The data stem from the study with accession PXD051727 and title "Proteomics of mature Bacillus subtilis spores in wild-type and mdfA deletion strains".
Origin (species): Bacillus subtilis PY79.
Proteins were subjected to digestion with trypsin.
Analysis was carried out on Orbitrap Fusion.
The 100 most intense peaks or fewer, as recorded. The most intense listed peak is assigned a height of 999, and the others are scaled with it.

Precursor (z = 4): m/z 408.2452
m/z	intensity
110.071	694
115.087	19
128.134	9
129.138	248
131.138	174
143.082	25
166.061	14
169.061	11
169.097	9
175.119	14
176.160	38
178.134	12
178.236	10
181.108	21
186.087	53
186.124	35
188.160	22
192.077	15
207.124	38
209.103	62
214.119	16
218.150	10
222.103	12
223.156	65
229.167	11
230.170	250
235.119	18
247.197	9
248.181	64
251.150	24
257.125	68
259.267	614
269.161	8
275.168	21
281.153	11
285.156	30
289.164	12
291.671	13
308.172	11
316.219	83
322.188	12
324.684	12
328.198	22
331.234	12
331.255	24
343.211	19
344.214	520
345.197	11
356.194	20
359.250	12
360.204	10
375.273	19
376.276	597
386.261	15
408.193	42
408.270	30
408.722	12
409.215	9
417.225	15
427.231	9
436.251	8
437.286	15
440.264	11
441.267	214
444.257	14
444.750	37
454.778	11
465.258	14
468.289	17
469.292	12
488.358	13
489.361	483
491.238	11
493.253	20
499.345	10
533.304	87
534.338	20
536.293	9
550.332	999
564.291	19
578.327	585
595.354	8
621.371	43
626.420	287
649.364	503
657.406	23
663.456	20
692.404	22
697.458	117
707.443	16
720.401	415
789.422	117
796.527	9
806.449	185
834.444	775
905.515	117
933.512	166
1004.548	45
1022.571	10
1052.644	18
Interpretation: [TMT6plex]-NPHAANVAHIK[TMT6plex]
Probability: 99%
PTMs: a TMT 6/10/11-plex tag on the N-terminus and a TMT 6/10/11-plex tag on K11; Molecular formula: C67[13C]8H122N20[15N]2O18; Theoretical neutral mass: 1628.9517 Da; Precursor mass error: +0.0 ppm; Share of listed intensity explained: 83%; Bonds covered: 10 of 10; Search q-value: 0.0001; Protein: Transcriptional regulator SplA (splA, P37955); Taxon: Bacillus subtilis; Order taken from the database: none
Ions assigned: 550.33: a3, 834.44: b6, 110.07: imm H, 376.28: y1, 578.33: b3, 344.21: b1, 649.36: b4, 489.36: y2, 720.40: b5, 626.42: y3, 230.17: intact tag, 129.14: tag reporter, 441.27: b2, 806.45: a6, 131.14: tag reporter, 933.51: b7, 697.46: y4, 905.52: a7, 316.22: a1, 257.13: AAN internal, 223.16: HI-CO internal, 209.10: HA internal, 186.09: AN internal, 1004.55: b8, 621.37: a4, 207.12: PH-CO internal, 186.12: NV-CO internal, 285.16: ANV internal, 143.08: AA internal, 251.15: HI internal, 692.40: a5, 181.11: HA-CO internal, 356.19: AANV internal, 115.09: AA-CO internal, 235.12: PH internal, 1052.64: y8, 214.12: NV internal, 359.25: y1-NH3, 322.19: AHI internal, 281.15: b3-NH3++, 308.17: VAH internal, 491.24: PHAAN internal, 128.13: tag reporter, 796.53: y5, 595.35: y9++